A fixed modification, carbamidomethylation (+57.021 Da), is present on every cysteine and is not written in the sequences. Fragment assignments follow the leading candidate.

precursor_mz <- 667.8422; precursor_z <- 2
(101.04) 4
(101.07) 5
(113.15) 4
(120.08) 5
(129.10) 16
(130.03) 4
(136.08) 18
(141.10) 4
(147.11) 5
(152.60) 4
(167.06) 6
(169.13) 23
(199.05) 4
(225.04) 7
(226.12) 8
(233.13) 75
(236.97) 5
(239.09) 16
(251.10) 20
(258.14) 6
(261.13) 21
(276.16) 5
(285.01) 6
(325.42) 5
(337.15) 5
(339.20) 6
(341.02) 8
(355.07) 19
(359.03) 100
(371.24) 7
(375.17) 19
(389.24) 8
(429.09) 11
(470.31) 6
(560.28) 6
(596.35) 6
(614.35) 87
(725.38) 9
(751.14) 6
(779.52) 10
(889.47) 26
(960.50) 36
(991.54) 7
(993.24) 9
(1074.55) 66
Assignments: y1 at 147.11, y2 at 276.16, y3 at 389.24, y5 at 614.35, y7 at 889.47, y8 at 960.50, y9 at 1074.55, b2 at 261.13, b3 at 375.17, y1-H2O at 129.10, y2-H2O at 258.14, y6-NH3 at 725.38, a2 at 233.13, internal QP at 226.12, internal PQI at 339.20, imm Q at 101.07, imm F at 120.08
Candidate: M(+15.99)INAFQPQIEK
Certainty: 0.99
Modifications: oxidation on M1
Elemental formula: C59H95N15O18S
Precursor mass error: -0.1 ppm
Explained intensity: 55%
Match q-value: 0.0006
Protein match: asparagine synthase (glutamine-hydrolyzing) (GSPATT00000284001, Q6BFY9)
Position in protein: 427-437
Species: Paramecium tetraurelia

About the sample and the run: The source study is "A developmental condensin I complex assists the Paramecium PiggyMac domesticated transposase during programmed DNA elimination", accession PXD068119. Sample origin: Paramecium tetraurelia. The digestion used trypsin. The peptides were measured on timsTOF Pro 2.